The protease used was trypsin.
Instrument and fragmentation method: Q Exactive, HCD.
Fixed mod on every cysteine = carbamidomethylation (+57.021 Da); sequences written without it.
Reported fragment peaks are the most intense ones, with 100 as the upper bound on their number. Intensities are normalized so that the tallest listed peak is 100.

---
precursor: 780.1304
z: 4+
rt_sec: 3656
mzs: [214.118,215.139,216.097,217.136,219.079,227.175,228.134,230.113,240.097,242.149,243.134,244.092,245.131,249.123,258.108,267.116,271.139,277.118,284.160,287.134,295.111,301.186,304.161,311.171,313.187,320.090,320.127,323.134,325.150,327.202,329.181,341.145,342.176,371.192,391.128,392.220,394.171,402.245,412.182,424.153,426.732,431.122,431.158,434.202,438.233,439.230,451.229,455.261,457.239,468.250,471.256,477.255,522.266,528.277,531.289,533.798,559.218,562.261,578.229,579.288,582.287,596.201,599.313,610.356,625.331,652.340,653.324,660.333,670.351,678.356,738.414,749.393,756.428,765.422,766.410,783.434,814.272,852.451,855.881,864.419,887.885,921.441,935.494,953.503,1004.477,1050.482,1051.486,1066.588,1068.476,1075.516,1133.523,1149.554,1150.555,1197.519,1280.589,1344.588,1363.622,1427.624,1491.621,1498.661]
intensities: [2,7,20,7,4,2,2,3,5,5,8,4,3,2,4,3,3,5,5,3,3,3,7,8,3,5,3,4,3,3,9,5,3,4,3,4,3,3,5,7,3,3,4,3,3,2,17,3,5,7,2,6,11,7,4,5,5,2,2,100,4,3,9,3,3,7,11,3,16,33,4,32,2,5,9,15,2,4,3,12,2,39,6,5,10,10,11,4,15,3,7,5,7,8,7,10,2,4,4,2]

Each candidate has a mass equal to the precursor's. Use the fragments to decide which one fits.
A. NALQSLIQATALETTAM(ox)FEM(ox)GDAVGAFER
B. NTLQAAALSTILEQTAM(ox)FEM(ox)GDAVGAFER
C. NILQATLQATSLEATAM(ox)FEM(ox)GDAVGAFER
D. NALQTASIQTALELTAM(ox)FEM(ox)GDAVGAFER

Option B: NTLQAAALSTILEQTAM(ox)FEM(ox)GDAVGAFER.

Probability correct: 99%
Fragment annotation:
int(AAA)	214.118
int(TL)	215.139
b2	216.097
int(AM(ox))	219.079
int(IL)	227.175
int(AVG)	228.134
int(QT)	230.113
int(EQ-H2O)	240.097
int(LQ)	242.149
int(LE)	243.134
int(GDA)	244.092
int(FE-CO)	249.123
int(EQ)	258.108
int(M(ox)F-CO)	267.116
int(QAA)	271.139
int(FE)	277.118
y2-NH3	287.134
int(M(ox)F)	295.111
a3	301.186
y2	304.161
b3-H2O	311.171
int(LQA)	313.187
int(M(ox)GD)	320.090
int(TAM(ox))	320.127
int(AAAL)	327.202
b3	329.181
int(QAAA)	342.176
int(LEQ)	371.192
int(M(ox)GDA)	391.128
int(M(ox)FE)	424.153
y3-NH3	434.202
b4-H2O	439.230
y3	451.229
b4	457.239
y4	522.266
b5	528.277
y5-NH3	562.261
y5	579.288
b6-NH3	582.287
b6	599.313
b7-H2O	652.340
b7-NH3	653.324
b7	670.351
y6	678.356
y7	749.393
b8-H2O	765.422
b8-NH3	766.410
b8	783.434
b9-H2O	852.451
y8	864.419
y9	921.441
b10-H2O	953.503
y10-CH4SO	1004.477
b11-H2O	1066.588
y10	1068.476
y11-CH4SO	1133.523
y11	1197.519
y12-CH4SO	1280.589
y12	1344.588
y13-CH4SO	1427.624
y13	1491.621
y14-CH4SO	1498.661